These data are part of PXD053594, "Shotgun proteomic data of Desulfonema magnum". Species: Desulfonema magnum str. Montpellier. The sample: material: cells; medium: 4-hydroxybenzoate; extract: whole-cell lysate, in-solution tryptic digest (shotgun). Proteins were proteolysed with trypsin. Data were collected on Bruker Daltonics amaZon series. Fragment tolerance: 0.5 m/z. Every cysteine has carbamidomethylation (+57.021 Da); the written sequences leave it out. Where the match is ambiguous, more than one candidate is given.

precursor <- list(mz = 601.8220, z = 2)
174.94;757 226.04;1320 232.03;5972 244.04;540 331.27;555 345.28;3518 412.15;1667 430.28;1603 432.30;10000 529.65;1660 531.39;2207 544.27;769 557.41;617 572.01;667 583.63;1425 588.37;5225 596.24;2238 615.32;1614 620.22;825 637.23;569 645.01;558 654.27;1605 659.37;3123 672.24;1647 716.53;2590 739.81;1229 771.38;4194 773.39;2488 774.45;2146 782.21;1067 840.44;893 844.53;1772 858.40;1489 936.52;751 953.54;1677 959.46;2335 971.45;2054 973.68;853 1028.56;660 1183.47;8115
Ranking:
1. GSVDAGGAGVSIGR - 99%
Elemental formula: C48H83N17O19; Theoretical neutral mass: 1201.6051 Da; Share of listed intensity explained: 73%; Protein match: 2-amino-3,7-dideoxy-D-threo-hept-6-ulosonate synthase (aroA2, A0A975GNG0); Residues: 219-232; Species: Desulfonema magnum; Measured neutral mass: 1201.629 Da; Stretches of unproven order: G1-V3
Labelled peaks: {"y1 +R": 174.94, "y2 +G": 232.03, "y3 +I": 345.28, "y4 +S": 432.30, "y5 +V": 531.39, "y6 +G": 588.37, "y7 +A": 659.37, "y8 +G": 716.53, "y9 +G": 773.39, "y10 +A": 844.53, "y11 +D": 959.46, "b3 +GSV": 244.04, "b5 +DA": 430.28, "b7 +GG": 544.27, "b8 +A": 615.32, "b9 +G": 672.24, "b10 +V": 771.38, "b11 +S": 858.40, "b12 +I": 971.45, "b13 +G": 1028.56, "b3-18": 226.04, "b5-18": 412.15, "b9-18": 654.27, "b11-18": 840.44, "b12-18": 953.54, "a4": 331.27}